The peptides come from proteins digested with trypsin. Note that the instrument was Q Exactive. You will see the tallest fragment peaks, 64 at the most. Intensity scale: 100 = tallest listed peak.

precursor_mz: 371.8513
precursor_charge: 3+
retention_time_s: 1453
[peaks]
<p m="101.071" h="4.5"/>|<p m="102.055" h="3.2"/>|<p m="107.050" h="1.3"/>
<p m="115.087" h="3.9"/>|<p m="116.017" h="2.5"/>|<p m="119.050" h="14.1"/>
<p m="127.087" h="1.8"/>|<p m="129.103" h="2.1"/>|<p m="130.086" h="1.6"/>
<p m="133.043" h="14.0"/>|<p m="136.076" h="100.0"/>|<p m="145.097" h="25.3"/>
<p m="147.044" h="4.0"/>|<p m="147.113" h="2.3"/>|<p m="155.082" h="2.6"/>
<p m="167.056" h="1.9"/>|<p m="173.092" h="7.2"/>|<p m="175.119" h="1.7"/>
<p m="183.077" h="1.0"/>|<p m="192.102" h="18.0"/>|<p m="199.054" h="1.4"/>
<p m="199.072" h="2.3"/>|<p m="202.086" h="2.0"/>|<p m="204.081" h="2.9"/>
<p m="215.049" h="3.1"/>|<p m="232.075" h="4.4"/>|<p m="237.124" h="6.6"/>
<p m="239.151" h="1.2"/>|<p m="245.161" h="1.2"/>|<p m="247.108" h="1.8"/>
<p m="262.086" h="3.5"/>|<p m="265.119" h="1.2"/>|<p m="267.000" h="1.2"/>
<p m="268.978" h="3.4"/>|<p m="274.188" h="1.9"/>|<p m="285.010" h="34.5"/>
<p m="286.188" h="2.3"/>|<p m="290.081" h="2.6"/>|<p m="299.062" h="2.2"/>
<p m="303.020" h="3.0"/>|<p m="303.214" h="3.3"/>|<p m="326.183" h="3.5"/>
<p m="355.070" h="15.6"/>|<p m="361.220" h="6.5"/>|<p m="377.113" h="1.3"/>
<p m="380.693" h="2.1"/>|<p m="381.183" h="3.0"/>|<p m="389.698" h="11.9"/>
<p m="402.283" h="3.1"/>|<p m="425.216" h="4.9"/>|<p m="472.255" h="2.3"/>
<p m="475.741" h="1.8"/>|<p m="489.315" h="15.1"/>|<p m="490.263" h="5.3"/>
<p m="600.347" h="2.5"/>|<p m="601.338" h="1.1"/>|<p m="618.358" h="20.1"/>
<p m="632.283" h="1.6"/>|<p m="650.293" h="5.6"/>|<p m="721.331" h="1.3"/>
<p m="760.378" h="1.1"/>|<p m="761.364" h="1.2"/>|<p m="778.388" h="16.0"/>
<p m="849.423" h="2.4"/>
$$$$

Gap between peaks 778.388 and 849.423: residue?
Difference 71.035, in line with alanine (A) (residue mass 71.037).

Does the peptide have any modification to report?
Modified: yes (carbamidomethylation on C4).

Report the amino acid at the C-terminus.
Lysine, symbol K.

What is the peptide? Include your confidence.
#1 YTAC[Carbamidomethyl]ESVRK (prob. 0.90)
#2 YTYYYGKR (prob. 0.05)

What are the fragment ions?
136.076: Imm-Y, 145.097: internal TA-CO, 618.358: y5, 778.388: y6, 489.315: y4, 133.043: Imm-C(cam), 389.698: y6^2, 173.092: internal TA, 237.124: a2, 425.216: y7^2, 232.075: internal AC[Carbamidomethyl], 262.086: internal C[Carbamidomethyl]E-CO, 303.214: y2, 102.055: Imm-E, 402.283: y3, 381.183: y6-NH3^2, 204.081: internal AC[Carbamidomethyl]-CO, 290.081: internal C[Carbamidomethyl]E, 155.082: internal TA-H2O, 600.347: y5-H2O, 849.423: y7, 286.188: y2-NH3, 472.255: internal ESVR, 147.113: y1, 380.693: y6-H2O^2, 129.103: y1-H2O, 247.108: b2-H2O, 475.741: y8^2, 130.086: y1-NH3, 377.113: internal C[Carbamidomethyl]ES, 265.119: b2, 761.364: y6-NH3, 245.161: y4^2, 760.378: y6-H2O